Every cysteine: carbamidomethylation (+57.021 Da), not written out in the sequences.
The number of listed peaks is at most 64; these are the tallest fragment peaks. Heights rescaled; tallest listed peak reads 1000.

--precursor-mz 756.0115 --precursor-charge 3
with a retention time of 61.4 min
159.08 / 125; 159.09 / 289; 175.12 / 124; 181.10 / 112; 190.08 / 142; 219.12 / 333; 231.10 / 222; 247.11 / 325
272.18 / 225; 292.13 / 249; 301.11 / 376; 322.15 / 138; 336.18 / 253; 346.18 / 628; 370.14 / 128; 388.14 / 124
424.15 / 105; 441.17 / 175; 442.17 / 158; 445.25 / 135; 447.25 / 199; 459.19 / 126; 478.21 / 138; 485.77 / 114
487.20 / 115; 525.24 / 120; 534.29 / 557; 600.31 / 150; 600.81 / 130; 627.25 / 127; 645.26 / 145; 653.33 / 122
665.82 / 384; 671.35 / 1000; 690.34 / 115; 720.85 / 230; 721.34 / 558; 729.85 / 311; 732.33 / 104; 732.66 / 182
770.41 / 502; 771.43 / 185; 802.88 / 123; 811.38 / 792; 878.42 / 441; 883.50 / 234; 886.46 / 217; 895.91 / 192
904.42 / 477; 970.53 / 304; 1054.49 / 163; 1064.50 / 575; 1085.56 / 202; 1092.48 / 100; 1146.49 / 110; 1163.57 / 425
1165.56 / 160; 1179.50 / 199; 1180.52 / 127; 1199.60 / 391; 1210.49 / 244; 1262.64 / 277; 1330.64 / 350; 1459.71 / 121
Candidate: ASN(+0.98)GQWYQMNDSLVHSSNVK
ID confidence: 0.85
Other possibilities: ASNGQ(+0.98)WYQMNDSLVHSSNVK - 0.10
Modified residues: deamidation on N3
Chemical formula: C96H144N28O34S
Theoretical neutral mass: 2265.0120 Da
Intensity explained: 59%
Bond coverage: 14 of 19
From protein: Ubiquitin carboxyl-terminal hydrolase 36 (USP36, Q9P275)
Organism: Homo sapiens
Precursor neutral mass: 2265.013 Da
Labelled peaks for the leading candidate: 671.35 -> y6, 811.38 -> y14^2, 721.34 -> y13-NH3^2, 534.29 -> y5, 770.41 -> y7, 904.42 -> y15^2, 1199.60 -> y11, 665.82 -> y12^2, 301.11 -> internal-N(+0.98)GQ, 1330.64 -> y12, 729.85 -> y13^2, 970.53 -> y9, 159.09 -> Imm-W, 336.18 -> y6^2, 292.13 -> internal-YQ, 883.50 -> y8, 720.85 -> y13-H2O^2, 1085.56 -> y10, 447.25 -> y4, 895.91 -> y15-NH3^2, 732.66 -> y19^3+i, 441.17 -> b5-H2O, 645.26 -> b6, 478.21 -> internal-QWY, 627.25 -> b6-H2O, 459.19 -> b5, 159.08 -> b2, 388.14 -> internal-SN(+0.98)GQ, 802.88 -> y14-NH3^2, 653.33 -> y6-H2O, 487.20 -> internal-N(+0.98)GQW, 485.77 -> y9^2, 732.33 -> y19^3

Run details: Taxonomy: Homo sapiens. Experimental condition: method: label-free. Digested with trypsin. For these spectra the fragmentation method was HCD.